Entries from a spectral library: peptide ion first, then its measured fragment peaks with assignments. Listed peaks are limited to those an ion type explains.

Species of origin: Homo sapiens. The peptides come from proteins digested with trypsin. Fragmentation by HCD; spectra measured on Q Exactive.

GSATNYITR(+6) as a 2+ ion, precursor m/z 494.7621
844.4631	38% y7
827.4430	6% y7-NH3
826.4472	6% y7-H2O
773.4268	80% y6
756.3971	6% y6-NH3
672.3792	100% y5
655.3495	15% y5-NH3
558.3349	75% y4
485.7561	8% parent-H2O++
457.2496	6% y8-H2O++
413.7312	11% y7-H2O++
395.2721	57% y3
379.1610	7% internal-TNY
317.1459	6% b4
299.1359	9% b4-H2O
282.1874	54% y2
278.1146	7% internal-NY
265.1590	14% y2-NH3
250.1190	6% internal-NY-CO
216.0984	44% b3
198.0878	50% b3-H2O
181.1395	38% y1
173.0926	16% internal-AT
159.0767	5% internal-SA
145.0978	17% internal-AT-CO
145.0613	27% b2
136.0761	45% Y immonium
131.0820	7% internal-SA-CO
127.0509	12% b2-H2O
117.0665	21% a2
Conf.: 99%